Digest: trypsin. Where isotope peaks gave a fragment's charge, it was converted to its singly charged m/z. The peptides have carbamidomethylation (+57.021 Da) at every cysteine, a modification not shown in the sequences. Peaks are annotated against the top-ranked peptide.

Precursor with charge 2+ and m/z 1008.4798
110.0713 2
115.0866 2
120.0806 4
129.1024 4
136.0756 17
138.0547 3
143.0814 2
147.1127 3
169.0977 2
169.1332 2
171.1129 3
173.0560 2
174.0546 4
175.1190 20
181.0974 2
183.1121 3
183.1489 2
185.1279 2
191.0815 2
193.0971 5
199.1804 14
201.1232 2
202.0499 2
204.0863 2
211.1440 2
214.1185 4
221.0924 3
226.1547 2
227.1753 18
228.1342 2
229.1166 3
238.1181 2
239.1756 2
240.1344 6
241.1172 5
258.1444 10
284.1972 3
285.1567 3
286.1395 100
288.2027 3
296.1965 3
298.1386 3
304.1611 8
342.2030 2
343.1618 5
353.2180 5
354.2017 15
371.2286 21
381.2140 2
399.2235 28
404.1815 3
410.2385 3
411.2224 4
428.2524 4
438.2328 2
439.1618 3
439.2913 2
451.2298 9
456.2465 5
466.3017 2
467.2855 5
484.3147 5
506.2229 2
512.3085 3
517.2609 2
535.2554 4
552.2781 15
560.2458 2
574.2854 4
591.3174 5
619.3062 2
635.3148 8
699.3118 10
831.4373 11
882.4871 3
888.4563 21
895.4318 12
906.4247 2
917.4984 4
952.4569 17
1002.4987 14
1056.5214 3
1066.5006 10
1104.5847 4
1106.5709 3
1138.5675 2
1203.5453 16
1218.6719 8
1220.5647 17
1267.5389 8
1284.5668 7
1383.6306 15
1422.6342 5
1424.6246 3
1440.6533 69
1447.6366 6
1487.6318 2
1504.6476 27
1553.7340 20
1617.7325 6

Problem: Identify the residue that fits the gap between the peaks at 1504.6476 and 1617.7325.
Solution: They sit 113.0849 apart, and that matches leucine or isoleucine (L/I) (residue mass 113.0841).

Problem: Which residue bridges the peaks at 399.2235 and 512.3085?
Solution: A difference of 113.0850 is observed; it matches leucine or isoleucine (L/I), residue mass 113.0841.

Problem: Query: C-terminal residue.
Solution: Arginine, written R.

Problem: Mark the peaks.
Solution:
175.1190 y1
304.1611 y2
451.2298 y3
552.2781 y4
699.3118 y5
895.4318 y7
952.4569 y8
1066.5006 y9
1284.5668 y10
1447.6366 y11
1504.6476 y12
1617.7325 y13
173.0560 b2
286.1395 b3
399.2235 b4
512.3085 b5
535.2554 y4-17
635.3148 y5-64
831.4373 y7-64
888.4563 y8-64
1002.4987 y9-64
1220.5647 y10-64
1267.5389 y10-17
1383.6306 y11-64
1440.6533 y12-64
1487.6318 y12-17
1553.7340 y13-64
381.2140 b4-18
258.1444 a3
371.2286 a4
484.3147 a5
171.1129 LG internal
193.0971 GY-28 internal
199.1804 LL-28 internal
201.1232 DL-28 internal
221.0924 GY internal
227.1753 LL internal
229.1166 DL internal
284.1972 LLG internal
342.2030 DLL internal
439.1618 GYW(+31.99) internal
120.0806 imm. F
136.0756 imm. Y

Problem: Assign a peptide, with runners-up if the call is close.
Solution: GDLLLGYW(+31.99)NGPVM(+15.99)TFER, probability 90%